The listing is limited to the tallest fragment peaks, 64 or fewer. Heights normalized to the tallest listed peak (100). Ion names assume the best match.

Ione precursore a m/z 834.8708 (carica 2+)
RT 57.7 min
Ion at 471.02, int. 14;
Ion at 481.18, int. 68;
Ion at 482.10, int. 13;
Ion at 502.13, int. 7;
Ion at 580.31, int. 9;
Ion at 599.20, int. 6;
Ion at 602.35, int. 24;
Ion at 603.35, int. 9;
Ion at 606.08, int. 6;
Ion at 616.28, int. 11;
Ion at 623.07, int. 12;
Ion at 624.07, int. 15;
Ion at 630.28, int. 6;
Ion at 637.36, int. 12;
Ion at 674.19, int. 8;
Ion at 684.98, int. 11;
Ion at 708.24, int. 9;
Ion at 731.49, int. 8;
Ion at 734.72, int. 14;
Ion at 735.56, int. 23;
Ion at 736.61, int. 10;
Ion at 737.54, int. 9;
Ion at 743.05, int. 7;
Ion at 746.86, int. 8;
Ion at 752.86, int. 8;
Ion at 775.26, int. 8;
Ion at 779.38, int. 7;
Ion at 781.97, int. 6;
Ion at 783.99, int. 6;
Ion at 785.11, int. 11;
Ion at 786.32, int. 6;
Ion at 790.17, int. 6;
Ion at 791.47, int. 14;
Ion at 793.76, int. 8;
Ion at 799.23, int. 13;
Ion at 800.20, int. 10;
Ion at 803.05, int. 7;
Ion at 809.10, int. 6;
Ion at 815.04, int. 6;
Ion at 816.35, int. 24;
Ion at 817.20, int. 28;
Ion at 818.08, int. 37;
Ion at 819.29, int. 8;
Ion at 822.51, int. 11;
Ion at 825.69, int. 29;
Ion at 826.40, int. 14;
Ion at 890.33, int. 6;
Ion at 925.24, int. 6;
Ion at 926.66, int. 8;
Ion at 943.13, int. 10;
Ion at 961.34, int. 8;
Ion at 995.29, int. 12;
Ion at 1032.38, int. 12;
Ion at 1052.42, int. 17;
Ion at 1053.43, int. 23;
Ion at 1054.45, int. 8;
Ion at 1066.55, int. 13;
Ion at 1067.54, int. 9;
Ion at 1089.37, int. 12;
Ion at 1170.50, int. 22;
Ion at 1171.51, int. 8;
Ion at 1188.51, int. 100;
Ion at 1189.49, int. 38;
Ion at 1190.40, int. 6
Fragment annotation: 481.18 = y4, 580.31 = y5 +V, 637.36 = y6 +G, 708.24 = y7 +A, 779.38 = y8 +A, 995.29 = y10 +TD, 1066.55 = y11 +A, 599.20 = y12(2+) +M, 674.19 = b7, 775.26 = b8 +T, 890.33 = b9 +D, 961.34 = b10 +A, 1032.38 = b11 +A, 1089.37 = b12 +G, 1188.51 = b13 +V, 1170.50 = b13-H2O, 825.69 = parent-H2O(2+), 482.10 = y4 M+1, 1067.54 = y11 M+1, 1171.51 = b13-H2O M+1, 1189.49 = b13 M+1
Match: ALDGDMATDAAGVPMPH, probability 0.99
Explained intensity: 45%
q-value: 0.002
Order taken from the database: A1-D5, P14-H17

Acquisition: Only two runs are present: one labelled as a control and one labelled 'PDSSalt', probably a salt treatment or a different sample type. Proteolytic enzyme: trypsin. How were the ions fragmented? By CID. Fragments were measured at unit resolution, so match them within 0.5 m/z.